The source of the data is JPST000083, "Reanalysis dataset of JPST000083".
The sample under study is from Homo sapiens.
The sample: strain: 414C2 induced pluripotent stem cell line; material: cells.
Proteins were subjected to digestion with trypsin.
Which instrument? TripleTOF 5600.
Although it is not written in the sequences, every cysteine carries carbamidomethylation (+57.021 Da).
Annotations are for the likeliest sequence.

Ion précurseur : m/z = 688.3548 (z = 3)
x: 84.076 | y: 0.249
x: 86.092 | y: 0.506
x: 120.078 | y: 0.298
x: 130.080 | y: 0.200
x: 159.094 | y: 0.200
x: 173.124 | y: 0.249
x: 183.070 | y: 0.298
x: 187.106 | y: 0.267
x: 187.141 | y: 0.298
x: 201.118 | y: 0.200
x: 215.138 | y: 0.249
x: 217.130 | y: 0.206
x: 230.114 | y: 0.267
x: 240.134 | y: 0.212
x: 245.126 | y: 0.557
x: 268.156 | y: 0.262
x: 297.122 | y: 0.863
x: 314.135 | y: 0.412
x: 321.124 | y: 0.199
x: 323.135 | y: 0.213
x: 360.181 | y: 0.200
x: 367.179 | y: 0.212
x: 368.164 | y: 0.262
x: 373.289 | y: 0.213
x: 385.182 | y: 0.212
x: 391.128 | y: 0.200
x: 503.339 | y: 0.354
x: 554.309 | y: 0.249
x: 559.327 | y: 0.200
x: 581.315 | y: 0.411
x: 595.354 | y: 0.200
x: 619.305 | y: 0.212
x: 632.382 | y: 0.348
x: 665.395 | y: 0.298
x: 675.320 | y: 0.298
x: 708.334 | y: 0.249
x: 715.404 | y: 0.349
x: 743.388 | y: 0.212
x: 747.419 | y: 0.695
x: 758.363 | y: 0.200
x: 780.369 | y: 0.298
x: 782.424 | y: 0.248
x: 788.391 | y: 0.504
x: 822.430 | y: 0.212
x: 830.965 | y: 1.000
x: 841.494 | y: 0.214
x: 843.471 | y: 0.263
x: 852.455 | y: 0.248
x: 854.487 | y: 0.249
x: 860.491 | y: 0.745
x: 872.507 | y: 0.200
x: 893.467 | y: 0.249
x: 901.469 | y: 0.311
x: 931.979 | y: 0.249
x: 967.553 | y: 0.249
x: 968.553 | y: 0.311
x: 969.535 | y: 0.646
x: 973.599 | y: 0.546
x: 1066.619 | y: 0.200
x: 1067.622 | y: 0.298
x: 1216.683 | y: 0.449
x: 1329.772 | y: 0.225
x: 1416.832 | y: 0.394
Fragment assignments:
m/z 503.339: y4
m/z 632.382: y5 +E
m/z 747.419: y6 +D
m/z 860.491: y7 +L
m/z 1216.683: y10 +NEL
m/z 1329.772: y11 +L
m/z 782.424: y13 2+ +FS
m/z 830.965: y14 2+ +P
m/z 931.979: y16 2+ +SD
m/z 843.471: y7-NH3
m/z 822.430: y14-NH3 2+
Top hit: EASDPFSLNELLDELSRK
ID confidence: strong, 90%
Molecular formula: C89H143N23O33
Theoretical neutral mass: 2062.0219 Da
Mass error: +10.0 ppm
Intensity explained: 24%
Cleavages seen: 9 of 17
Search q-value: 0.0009
From protein: Condensin-2 complex subunit G2 (NCAPG2, Q86XI2)
Organism: Homo sapiens